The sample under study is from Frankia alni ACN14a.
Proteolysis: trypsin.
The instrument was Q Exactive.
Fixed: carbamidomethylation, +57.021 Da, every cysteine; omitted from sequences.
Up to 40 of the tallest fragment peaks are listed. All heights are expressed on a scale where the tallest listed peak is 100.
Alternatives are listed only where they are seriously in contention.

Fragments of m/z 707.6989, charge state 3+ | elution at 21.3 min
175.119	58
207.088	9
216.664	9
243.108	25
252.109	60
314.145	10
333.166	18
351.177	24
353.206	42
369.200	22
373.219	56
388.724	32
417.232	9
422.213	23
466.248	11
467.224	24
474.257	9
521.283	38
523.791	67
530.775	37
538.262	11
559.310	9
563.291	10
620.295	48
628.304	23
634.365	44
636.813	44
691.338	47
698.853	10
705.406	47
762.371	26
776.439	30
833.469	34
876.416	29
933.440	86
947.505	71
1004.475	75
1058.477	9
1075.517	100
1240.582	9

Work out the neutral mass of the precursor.
Applying (m/z − 1.00728) × 3 yields 2120.075 Da.

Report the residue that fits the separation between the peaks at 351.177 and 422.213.
The interval measures 71.036 and matches alanine (A), residue mass 71.037.

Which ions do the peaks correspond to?
y1: 175.119
int AGN: 243.108
b2: 252.109
int AAGN: 314.145
b3-H2O: 333.166
b3: 351.177
b7^2: 353.206
y3: 369.200
b8^2: 388.724
b9^2: 417.232
b4: 422.213
y10^2: 467.224
b10^2: 474.257
b5: 521.283
b11^2: 523.791
y12^2: 538.262
b12^2: 559.310
y6: 620.295
b6: 634.365
y7: 691.338
b7: 705.406
y8: 762.371
b8: 776.439
b9: 833.469
y9: 876.416
y10: 933.440
b10: 947.505
y11: 1004.475
y12-NH3: 1058.477
y12: 1075.517

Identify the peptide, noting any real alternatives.
HNVAVLAAGNVAAGNAAGGHGHR, 99%

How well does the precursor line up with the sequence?
The calculated m/z is 707.6985, so the error is +0.6 ppm.